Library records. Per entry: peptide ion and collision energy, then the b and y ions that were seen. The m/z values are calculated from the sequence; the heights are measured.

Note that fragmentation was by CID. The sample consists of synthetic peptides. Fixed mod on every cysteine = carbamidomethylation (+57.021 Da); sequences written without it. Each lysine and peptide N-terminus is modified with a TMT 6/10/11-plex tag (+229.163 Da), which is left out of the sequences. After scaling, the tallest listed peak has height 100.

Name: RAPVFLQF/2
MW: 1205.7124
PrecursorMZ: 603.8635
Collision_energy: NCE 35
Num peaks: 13
294.145 3 y(2)
386.271 4 b(1)
400.753 12 b(5)²⁺
407.229 2 y(3)
457.308 30 b(2)
521.324 100 b(7)²⁺
554.361 3 b(3)
653.366 6 y(5)
750.419 3 y(6)
800.498 12 b(5)
821.456 1 y(7)
913.582 23 b(6)
1041.641 3 b(7)

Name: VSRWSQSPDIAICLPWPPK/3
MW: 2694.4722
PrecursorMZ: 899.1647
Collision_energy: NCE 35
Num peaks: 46
285.694 4 y(3)²⁺
329.239 3 b(1)
376.276 32 y(1)
378.734 1 y(4)²⁺
427.260 6 y(5)²⁺
473.328 12 y(2)
483.802 3 y(6)²⁺
530.790 1 b(7)²⁺
570.381 74 y(3)
572.372 6 b(3)
579.317 3 b(8)²⁺
620.360 3 y(8)²⁺
636.830 42 b(9)²⁺
655.878 4 y(9)²⁺
693.372 12 b(10)²⁺
712.420 3 y(10)²⁺
728.891 32 b(11)²⁺
756.461 13 y(4)
758.451 3 b(4)
769.934 5 y(11)²⁺
785.433 34 b(12)²⁺
818.460 5 y(12)²⁺
845.483 19 b(5)
853.513 71 y(5)
861.976 21 y(13)²⁺
865.448 81 b(13)²⁺
921.990 100 b(14)²⁺
926.005 6 y(14)²⁺
966.597 9 y(6)
970.517 6 b(15)²⁺
973.542 4 b(6)
1060.574 5 b(7)
1062.561 3 y(16)²⁺
1063.556 65 b(16)²⁺
1112.083 6 b(17)²⁺
1126.628 9 y(7)
1140.612 3 y(17)²⁺
1157.626 3 b(8)
1160.609 16 b(18)²⁺
1239.712 3 y(8)
1272.653 12 b(9)
1385.737 3 b(10)
1423.833 9 y(10)
1456.775 4 b(11)
1569.859 4 b(12)
1842.973 9 b(14)

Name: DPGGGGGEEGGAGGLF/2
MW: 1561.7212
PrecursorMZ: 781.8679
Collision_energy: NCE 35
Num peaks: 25
279.170 7 y(2)
336.192 7 y(3)
345.197 79 b(1)
393.213 29 y(4)
464.250 14 y(5)
499.271 14 b(3)
521.272 14 y(6)
556.293 29 b(4)
578.293 57 y(7)
613.314 21 b(5)
670.336 21 b(6)
707.336 43 y(8)
727.357 29 b(7)
856.400 64 b(8)
893.400 14 y(10)
950.421 14 y(11)
985.442 79 b(9)
1007.443 14 y(12)
1042.464 36 b(10)
1064.464 7 y(13)
1099.485 21 b(11)
1170.522 100 b(12)
1218.539 86 y(15)
1227.544 29 b(13)
1284.565 64 b(14)

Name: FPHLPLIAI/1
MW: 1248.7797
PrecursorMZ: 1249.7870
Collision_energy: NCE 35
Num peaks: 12
377.239 8 b(1)
474.291 1 b(2)
526.360 6 y(5)
611.350 34 b(3)
639.444 3 y(6)
724.434 100 b(4)
776.503 2 y(7)
821.487 2 b(5)
873.556 34 y(8)
934.571 20 b(6)
1047.655 60 b(7)
1118.692 42 b(8)

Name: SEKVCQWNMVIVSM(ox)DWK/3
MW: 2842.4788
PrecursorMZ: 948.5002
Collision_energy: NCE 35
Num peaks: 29
317.202 22 b(1)
376.276 9 y(1)
402.255 13 b(3)²⁺
412.712 7 y(4)²⁺
531.805 2 b(5)²⁺
562.355 30 y(2)
595.834 7 b(6)²⁺
677.382 7 y(3)
688.873 4 b(7)²⁺
745.895 48 b(8)²⁺
803.503 6 b(3)
811.415 67 b(9)²⁺
824.417 6 y(4)
860.949 100 b(10)²⁺
891.449 2 y(12)²⁺
902.571 9 b(4)
911.449 24 y(5)
917.491 69 b(11)²⁺
967.026 26 b(12)²⁺
1010.518 28 y(6)
1062.602 2 b(5)
1123.602 15 y(7)
1141.573 22 b(15)²⁺
1190.660 4 b(6)
1199.628 2 y(15)²⁺
1222.670 6 y(8)
1234.612 4 b(16)²⁺
1353.711 2 y(9)
1376.740 2 b(7)